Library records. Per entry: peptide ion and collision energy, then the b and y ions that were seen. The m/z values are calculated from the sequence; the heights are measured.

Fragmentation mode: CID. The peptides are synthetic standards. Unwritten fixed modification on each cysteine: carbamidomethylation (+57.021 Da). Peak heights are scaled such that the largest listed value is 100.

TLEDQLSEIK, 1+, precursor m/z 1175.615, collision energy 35
m/z 344.182 (1) <b3>
m/z 389.239 (3) <y3>
m/z 459.209 (8) <b4>
m/z 476.271 (47) <y4>
m/z 587.267 (14) <b5>
m/z 589.356 (35) <y5>
m/z 700.351 (87) <b6>
m/z 717.414 (100) <y6>
m/z 787.383 (22) <b7>
m/z 832.441 (73) <y7>
m/z 916.426 (74) <b8>
m/z 961.484 (36) <y8>
m/z 1029.510 (63) <b9>
m/z 1074.568 (4) <y9>

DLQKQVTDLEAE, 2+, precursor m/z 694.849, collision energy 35
m/z 219.098 (9) <y2>
m/z 229.118 (1) <b2>
m/z 348.140 (8) <y3>
m/z 357.177 (4) <b3>
m/z 461.224 (12) <y4>
m/z 464.740 (1) <b8++>
m/z 485.272 (4) <b4>
m/z 521.282 (8) <b9++>
m/z 576.251 (14) <y5>
m/z 580.793 (8) <y10++>
m/z 585.804 (36) <b10++>
m/z 613.330 (10) <b5>
m/z 621.322 (100) <b11++>
m/z 637.335 (2) <y11++>
m/z 677.299 (46) <y6>
m/z 712.399 (32) <b6>
m/z 776.367 (4) <y7>
m/z 813.446 (24) <b7>
m/z 904.426 (6) <y8>
m/z 928.473 (26) <b8>
m/z 1032.521 (6) <y9>
m/z 1041.557 (31) <b9>
m/z 1170.600 (47) <b10>
m/z 1241.637 (9) <b11>

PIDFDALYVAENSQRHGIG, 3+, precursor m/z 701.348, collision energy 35
m/z 211.144 (1) <b2>
m/z 326.171 (3) <b3>
m/z 383.204 (1) <y4>
m/z 473.239 (1) <b4>
m/z 539.305 (1) <y5>
m/z 584.297 (2) <y11++>
m/z 588.266 (3) <b5>
m/z 659.304 (1) <b6>
m/z 665.829 (4) <y12++>
m/z 667.363 (5) <y6>
m/z 722.371 (2) <y13++>
m/z 754.395 (1) <y7>
m/z 757.889 (8) <y14++>
m/z 772.388 (1) <b7>
m/z 815.403 (8) <y15++>
m/z 868.438 (2) <y8>
m/z 888.937 (13) <y16++>
m/z 935.451 (1) <b8>
m/z 946.450 (100) <y17++>
m/z 1002.992 (15) <y18++>
m/z 1068.518 (2) <y10>

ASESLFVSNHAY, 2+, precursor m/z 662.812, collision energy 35
m/z 253.118 (4) <y2>
m/z 288.119 (2) <b3>
m/z 375.151 (4) <b4>
m/z 390.177 (5) <y3>
m/z 419.198 (1) <y7++>
m/z 475.740 (2) <y8++>
m/z 488.235 (17) <b5>
m/z 504.220 (17) <y4>
m/z 519.256 (1) <y9++>
m/z 536.757 (27) <b10++>
m/z 572.275 (12) <b11++>
m/z 583.777 (5) <y10++>
m/z 591.252 (100) <y5>
m/z 627.293 (5) <y11++>
m/z 635.304 (22) <b6>
m/z 690.321 (49) <y6>
m/z 734.372 (27) <b7>
m/z 821.404 (7) <b8>
m/z 837.389 (88) <y7>
m/z 935.447 (1) <b9>
m/z 950.473 (12) <y8>
m/z 1037.505 (12) <y9>
m/z 1072.506 (7) <b10>
m/z 1143.543 (7) <b11>
m/z 1166.548 (2) <y10>

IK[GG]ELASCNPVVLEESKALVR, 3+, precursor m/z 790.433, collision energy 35
m/z 243.140 (4) <b3++>
m/z 274.187 (2) <y2>
m/z 293.705 (1) <y5++>
m/z 299.682 (3) <b4++>
m/z 335.200 (1) <b5++>
m/z 356.229 (15) <b2>
m/z 387.271 (6) <y3>
m/z 401.743 (1) <y7++>
m/z 458.309 (15) <y4>
m/z 458.731 (5) <b7++>
m/z 466.264 (3) <y8++>
m/z 485.272 (27) <b3>
m/z 515.753 (5) <b8++>
m/z 522.806 (4) <y9++>
m/z 564.279 (5) <b9++>
m/z 572.340 (13) <y10++>
m/z 586.404 (9) <y5>
m/z 598.356 (18) <b4>
m/z 613.814 (5) <b10++>
m/z 621.874 (3) <y11++>
m/z 663.348 (5) <b11++>
m/z 669.393 (21) <b5>
m/z 670.401 (20) <y12++>
m/z 673.436 (14) <y6>
m/z 727.422 (15) <y13++>
m/z 756.425 (17) <b6>
m/z 784.411 (1) <b13++>
m/z 802.478 (12) <y7>
m/z 807.438 (19) <y14++>
m/z 848.932 (2) <b14++>
m/z 850.954 (79) <y15++>
m/z 886.472 (51) <y16++>
m/z 892.448 (9) <b15++>
m/z 916.456 (7) <b7>
m/z 931.521 (23) <y8>
m/z 943.014 (86) <y17++>
m/z 956.496 (3) <b16++>
m/z 992.014 (8) <b17++>
m/z 1007.536 (100) <y18++>
m/z 1030.499 (9) <b8>
m/z 1044.605 (29) <y9>
m/z 1048.556 (3) <b18++>
m/z 1098.091 (3) <b19++>
m/z 1127.551 (3) <b9>
m/z 1128.604 (2) <y19++>
m/z 1143.673 (16) <y10>
m/z 1226.620 (3) <b10>
m/z 1242.742 (2) <y11>
m/z 1325.688 (2) <b11>
m/z 1339.794 (8) <y12>
m/z 1438.772 (1) <b12>